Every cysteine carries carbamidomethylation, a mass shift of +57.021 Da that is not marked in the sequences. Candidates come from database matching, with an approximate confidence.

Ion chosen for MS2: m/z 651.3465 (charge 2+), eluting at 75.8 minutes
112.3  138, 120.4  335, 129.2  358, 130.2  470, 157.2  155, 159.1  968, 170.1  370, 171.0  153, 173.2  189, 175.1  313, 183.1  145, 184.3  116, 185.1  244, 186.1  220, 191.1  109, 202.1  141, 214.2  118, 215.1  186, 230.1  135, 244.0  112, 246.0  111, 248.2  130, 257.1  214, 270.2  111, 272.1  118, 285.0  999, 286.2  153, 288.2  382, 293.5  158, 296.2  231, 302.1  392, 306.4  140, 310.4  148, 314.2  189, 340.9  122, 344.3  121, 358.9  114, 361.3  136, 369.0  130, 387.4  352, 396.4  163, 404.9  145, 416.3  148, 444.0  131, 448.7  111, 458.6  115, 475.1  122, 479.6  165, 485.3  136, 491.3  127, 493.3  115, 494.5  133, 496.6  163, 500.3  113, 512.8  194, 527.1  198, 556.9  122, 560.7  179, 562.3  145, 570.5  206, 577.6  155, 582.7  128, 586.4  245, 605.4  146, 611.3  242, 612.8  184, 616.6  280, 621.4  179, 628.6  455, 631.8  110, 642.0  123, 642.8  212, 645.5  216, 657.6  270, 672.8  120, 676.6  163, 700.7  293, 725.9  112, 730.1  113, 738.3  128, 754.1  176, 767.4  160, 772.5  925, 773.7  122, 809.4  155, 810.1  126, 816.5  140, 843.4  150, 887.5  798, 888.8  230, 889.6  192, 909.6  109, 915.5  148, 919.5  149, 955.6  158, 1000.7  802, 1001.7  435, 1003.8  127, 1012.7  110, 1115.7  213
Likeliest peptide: WDLDGSQLVIR
How sure: 99%
Modifications: none | Error: +0.7 ppm | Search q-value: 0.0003 | Neutral mass: 1300.678 Da
What each peak is:
y1: 175.1
y2: 288.2
y5: 628.6
y7: 772.5
y8: 887.5
y9: 1000.7
y10: 1115.7
b2: 302.1
b8: 915.5
y2-H2O: 270.2
y7 13C: 773.7
y9 13C: 1001.7

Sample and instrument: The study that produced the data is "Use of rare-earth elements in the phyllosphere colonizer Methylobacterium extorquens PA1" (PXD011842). The sample derives from Methylorubrum extorquens PA1. Experimental condition: strain: PA1; material: bacterial cells. The protease used was trypsin. The fragmentation method was HCD, and the measurements were made on Orbitrap Fusion. Fragment m/z values are accurate only to about 0.5.